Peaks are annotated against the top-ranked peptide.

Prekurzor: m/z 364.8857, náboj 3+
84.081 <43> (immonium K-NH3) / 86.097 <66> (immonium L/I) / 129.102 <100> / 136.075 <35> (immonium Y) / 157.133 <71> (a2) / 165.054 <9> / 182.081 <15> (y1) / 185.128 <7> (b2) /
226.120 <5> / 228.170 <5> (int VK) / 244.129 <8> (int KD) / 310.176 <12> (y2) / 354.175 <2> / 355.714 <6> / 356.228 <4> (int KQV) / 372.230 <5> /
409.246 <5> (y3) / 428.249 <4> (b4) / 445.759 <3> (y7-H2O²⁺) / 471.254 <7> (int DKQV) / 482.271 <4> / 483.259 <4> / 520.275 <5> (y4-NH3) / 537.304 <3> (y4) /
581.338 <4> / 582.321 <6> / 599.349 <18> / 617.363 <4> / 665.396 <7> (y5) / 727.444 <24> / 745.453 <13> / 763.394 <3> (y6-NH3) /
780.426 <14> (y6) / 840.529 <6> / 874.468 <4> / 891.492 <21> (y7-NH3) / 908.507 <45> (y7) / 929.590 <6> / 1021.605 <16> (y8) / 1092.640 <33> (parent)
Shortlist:
* AIKDKQVKY: 99%
Chemical formula: C50H85N13O14; Share of listed intensity explained: 66%; Cleavages seen: 8 of 8; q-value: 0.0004; Precursor neutral mass: 1091.635 Da; Residues the ladder does not order: none

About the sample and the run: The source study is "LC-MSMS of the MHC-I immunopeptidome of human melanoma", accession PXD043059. Sample organism: Homo sapiens. Sample preparation did not include digestion with a protease. Note that the instrument was orbitrap.